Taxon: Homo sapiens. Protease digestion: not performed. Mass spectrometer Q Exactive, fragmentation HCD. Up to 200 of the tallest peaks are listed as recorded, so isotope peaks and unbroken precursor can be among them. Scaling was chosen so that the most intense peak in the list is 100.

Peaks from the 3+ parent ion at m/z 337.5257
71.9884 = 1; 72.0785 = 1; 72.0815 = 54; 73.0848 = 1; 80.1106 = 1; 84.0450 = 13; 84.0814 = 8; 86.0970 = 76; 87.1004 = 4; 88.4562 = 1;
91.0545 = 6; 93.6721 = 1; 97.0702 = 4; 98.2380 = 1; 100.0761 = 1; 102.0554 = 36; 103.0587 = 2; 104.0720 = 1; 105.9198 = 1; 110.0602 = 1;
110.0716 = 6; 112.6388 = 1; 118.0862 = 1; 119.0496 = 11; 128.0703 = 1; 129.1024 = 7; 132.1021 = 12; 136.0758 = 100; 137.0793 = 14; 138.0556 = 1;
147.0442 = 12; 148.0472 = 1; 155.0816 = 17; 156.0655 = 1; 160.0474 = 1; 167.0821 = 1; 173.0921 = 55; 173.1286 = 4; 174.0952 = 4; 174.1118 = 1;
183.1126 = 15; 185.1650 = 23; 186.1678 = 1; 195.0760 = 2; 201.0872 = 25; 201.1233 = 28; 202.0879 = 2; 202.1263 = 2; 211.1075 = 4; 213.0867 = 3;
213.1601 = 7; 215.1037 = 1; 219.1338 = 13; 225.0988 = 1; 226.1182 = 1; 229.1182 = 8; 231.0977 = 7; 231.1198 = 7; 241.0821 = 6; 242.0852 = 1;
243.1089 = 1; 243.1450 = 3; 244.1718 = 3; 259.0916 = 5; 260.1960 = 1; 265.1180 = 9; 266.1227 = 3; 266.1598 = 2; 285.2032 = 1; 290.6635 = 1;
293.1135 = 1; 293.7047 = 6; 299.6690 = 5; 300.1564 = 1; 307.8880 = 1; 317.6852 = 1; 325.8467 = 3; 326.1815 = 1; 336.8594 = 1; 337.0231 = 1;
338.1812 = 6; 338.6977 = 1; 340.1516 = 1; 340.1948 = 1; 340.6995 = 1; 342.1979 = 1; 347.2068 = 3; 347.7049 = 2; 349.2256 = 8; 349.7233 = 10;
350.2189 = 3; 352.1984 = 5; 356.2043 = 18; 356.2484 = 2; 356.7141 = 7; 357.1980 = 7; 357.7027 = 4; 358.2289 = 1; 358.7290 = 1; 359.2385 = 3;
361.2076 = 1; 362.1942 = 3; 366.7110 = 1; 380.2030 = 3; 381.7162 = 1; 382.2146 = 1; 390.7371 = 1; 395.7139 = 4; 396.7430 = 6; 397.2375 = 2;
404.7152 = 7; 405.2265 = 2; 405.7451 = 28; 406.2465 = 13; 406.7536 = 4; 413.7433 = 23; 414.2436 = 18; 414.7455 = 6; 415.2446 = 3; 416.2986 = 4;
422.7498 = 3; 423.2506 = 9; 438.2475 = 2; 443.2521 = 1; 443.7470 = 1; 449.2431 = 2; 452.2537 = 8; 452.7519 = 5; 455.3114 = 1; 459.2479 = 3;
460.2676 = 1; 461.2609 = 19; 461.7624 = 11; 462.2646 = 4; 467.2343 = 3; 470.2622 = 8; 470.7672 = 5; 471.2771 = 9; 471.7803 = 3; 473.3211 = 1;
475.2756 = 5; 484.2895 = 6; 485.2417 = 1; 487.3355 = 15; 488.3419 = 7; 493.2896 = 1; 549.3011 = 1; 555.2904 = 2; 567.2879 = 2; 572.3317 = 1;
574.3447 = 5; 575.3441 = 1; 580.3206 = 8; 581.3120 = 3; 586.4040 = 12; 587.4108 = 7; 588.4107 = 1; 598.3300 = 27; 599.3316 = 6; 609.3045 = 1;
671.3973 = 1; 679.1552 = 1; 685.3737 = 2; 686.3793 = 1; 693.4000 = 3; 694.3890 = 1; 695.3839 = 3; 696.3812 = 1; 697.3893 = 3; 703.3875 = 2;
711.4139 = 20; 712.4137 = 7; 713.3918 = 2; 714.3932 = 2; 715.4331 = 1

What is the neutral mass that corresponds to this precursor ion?
The value is 1009.555 Da, the product of (m/z − 1.00728) and 3.

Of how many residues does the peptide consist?
Number of residues: 9.

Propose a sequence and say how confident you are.
AEVLNKHSL
Conf.: near certain

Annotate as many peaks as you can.
132.1021,y1
219.1338,y2
484.2895,y4
598.3300,y5
299.6690,y5++
711.4139,y6
405.7451,y7++
470.2622,y8++
201.0872,b2
300.1564,b3
201.1233,y2-H2O
338.1812,y3-H2O
580.3206,y5-H2O
290.6635,y5-H2O++
693.4000,y6-H2O
694.3890,y6-NH3
347.2068,y6-H2O++
396.7430,y7-H2O++
461.2609,y8-H2O++
173.0921,a2
185.1650,int. VL-CO
211.1075,int. EV-H2O
213.1601,int. VL
225.0988,int. HS
229.1182,int. EV
243.1450,int. NK
266.1598,int. KH
380.2030,int. NKH
467.2343,int. NKHS
493.2896,int. LNKH
72.0815,imm(V)
84.0450,imm(E-H2O)
84.0814,imm(K-NH3)
86.0970,imm(L/I)
102.0554,imm(E)
110.0716,imm(H)
73.0848,imm(V) M+1
87.1004,imm(L/I) M+1
103.0587,imm(E) M+1
174.0952,a2 M+1
186.1678,int. VL-CO M+1
202.1263,y2-H2O M+1
347.7049,y6-H2O++ M+1
406.2465,y7++ M+1
461.7624,y8-H2O++ M+1
462.2646,y8-H2O++ M+2
470.7672,y8++ M+1
599.3316,y5 M+1
712.4137,y6 M+1